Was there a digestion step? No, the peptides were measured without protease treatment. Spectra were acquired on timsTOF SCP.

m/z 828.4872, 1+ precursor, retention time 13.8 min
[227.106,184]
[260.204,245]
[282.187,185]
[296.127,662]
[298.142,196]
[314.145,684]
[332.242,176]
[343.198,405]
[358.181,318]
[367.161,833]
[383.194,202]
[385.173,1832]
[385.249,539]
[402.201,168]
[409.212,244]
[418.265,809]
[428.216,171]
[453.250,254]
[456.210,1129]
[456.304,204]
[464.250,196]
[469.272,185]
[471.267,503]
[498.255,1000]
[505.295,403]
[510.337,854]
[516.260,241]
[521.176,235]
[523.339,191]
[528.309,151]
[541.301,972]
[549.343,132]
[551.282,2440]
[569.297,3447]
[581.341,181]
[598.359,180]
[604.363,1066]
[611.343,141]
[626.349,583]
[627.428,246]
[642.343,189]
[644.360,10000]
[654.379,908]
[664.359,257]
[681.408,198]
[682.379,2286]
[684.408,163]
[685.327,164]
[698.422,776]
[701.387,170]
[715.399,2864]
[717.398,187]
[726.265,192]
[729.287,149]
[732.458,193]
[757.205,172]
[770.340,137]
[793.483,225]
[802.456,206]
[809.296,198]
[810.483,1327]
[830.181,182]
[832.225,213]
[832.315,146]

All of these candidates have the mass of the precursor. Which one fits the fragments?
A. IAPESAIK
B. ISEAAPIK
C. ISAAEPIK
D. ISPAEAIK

Best fit: A
Match counts for b and y ions: 8 for A, 4 for B, 5 for C and 5 for D.

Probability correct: 0.99
What each peak is:
m/z 644.360: y6
m/z 569.297: b6
m/z 715.399: y7
m/z 551.282: b6-H2O
m/z 682.379: b7
m/z 385.173: APES internal
m/z 810.483: precursor-H2O
m/z 498.255: b5
m/z 541.301: a6
m/z 654.379: a7
m/z 418.265: y4
m/z 626.349: y6-H2O
m/z 664.359: b7-H2O
m/z 260.204: y2
m/z 298.142: APE internal
m/z 282.187: b3
m/z 227.106: PE internal